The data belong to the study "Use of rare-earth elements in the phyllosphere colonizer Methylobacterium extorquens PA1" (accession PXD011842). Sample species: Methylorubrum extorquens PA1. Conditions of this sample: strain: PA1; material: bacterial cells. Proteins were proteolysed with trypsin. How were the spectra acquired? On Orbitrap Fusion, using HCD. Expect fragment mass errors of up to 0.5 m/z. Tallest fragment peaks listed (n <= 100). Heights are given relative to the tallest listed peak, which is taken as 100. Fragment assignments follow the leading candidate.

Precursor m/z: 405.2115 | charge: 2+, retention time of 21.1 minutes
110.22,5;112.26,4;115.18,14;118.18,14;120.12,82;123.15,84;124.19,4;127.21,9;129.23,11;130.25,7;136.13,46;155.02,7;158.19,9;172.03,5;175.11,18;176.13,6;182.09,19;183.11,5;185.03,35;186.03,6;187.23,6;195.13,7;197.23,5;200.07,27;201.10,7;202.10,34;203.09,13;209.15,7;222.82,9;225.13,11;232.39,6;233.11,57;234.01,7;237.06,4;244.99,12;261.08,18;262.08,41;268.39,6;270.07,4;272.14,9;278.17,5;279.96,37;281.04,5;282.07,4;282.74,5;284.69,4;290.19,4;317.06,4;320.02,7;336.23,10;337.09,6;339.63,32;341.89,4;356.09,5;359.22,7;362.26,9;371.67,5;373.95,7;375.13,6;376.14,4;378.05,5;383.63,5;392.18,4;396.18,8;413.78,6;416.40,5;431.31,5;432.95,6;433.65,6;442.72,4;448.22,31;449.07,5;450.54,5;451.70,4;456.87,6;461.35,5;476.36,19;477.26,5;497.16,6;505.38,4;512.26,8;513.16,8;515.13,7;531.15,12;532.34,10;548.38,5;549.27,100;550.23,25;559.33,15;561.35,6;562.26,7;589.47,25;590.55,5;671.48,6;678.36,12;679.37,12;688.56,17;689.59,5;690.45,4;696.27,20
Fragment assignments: y_1 +R = 175.11; y_2 +S = 262.08; y_4 +GE = 448.22; y_5 +T = 549.27; y_6 +F = 696.27; b_2 +LF = 261.08; b_3 +T = 362.26; a_2 = 233.11; parent-H2O++ = 396.18; immonium F = 120.12; y_4 isotope = 449.07; y_5 isotope = 550.23
Interpretation: LFTGESR
Confidence in the match: 95%
Other possibilities: nothing close
Modified residues: none
Chemical formula: C35H56N10O12
Calculated monoisotopic mass: 808.4079 Da
Precursor mass error: +0.7 ppm
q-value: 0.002
Order taken from the database: G4-E5